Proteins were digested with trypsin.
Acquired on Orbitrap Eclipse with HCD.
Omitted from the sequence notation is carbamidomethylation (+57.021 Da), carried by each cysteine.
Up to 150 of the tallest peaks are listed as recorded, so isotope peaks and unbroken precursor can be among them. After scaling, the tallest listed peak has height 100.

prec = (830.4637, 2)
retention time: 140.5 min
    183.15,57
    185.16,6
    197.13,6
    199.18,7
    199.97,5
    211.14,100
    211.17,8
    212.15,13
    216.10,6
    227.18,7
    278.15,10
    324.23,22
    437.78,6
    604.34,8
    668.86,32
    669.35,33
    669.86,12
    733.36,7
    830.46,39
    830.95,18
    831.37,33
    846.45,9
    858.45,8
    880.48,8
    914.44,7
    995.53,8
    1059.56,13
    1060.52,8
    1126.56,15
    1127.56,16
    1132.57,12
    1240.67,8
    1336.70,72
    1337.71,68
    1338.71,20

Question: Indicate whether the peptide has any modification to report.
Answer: No modification to report.

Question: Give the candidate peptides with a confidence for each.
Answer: IPIPLMDYILNVMK (prob. 0.99)

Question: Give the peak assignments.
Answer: {"183.15": "a2", "199.18": "int(IL-CO)", "211.14": "b2", "212.15": "b2 iso1", "227.18": "int(IL)", "278.15": "y2", "324.23": "b3", "604.34": "y5", "668.86": "y11++", "669.35": "y11++ iso1", "669.86": "y11++ iso2", "733.36": "int(PLMDYI)", "995.53": "y8", "1126.56": "y9", "1127.56": "y9 iso1", "1336.70": "y11", "1337.71": "y11 iso1", "1338.71": "y11 iso2"}

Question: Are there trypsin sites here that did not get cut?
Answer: None.

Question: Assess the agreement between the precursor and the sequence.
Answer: Theoretical m/z = 830.4643, thus error = -0.7 ppm.

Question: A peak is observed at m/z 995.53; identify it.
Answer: What appears at m/z 995.53 is y8, namely the last 8 residues (DYILNVMK), charge 1+.

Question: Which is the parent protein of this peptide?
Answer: E3 ubiquitin-protein ligase HUWE1 (Huwe1, A0A9J7GK51), residues 832 to 845 (shared; other genes: 1).